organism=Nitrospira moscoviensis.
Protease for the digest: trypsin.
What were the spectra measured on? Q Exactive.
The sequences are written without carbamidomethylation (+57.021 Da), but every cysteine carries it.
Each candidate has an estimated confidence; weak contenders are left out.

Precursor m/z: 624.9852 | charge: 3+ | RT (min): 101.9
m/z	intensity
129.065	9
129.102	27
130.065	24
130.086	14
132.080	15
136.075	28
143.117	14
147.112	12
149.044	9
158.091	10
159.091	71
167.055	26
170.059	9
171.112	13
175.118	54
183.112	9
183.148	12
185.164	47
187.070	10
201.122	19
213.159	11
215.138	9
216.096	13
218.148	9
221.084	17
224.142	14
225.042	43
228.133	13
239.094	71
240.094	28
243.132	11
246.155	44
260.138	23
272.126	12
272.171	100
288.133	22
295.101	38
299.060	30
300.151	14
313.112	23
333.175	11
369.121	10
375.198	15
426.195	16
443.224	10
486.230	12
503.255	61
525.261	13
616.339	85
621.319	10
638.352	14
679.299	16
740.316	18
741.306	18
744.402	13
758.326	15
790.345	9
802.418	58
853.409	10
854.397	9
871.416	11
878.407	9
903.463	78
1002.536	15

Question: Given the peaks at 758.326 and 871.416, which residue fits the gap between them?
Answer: Peak-to-peak difference 113.090; matches leucine or isoleucine (L/I), residue mass 113.084.

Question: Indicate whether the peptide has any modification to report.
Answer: Negative.

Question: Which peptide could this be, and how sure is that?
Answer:
- QSNLEGELVTWIQEAR | 0.99

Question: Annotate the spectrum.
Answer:
- y1-17, 158.09
- imm(W), 159.09
- y1, 175.12
- internal-VT-18, 183.11
- internal-LV-28, 185.16
- internal-EG, 187.07
- internal-VT, 201.12
- internal-LV, 213.16
- internal-LE-28, 215.14
- b2, 216.10
- internal-NL, 228.13
- internal-LE, 243.13
- y2, 246.16
- internal-TW-28, 260.14
- internal-TW, 288.13
- internal-LEG, 300.15
- b3-17, 313.11
- y3, 375.20
- b4-17, 426.20
- b4, 443.22
- y4-17, 486.23
- y4, 503.26
- y5, 616.34
- b7-18, 740.32
- b7-17, 741.31
- b7, 758.33
- y6, 802.42
- b8-18, 853.41
- b8, 871.42
- y7, 903.46
- y8, 1002.54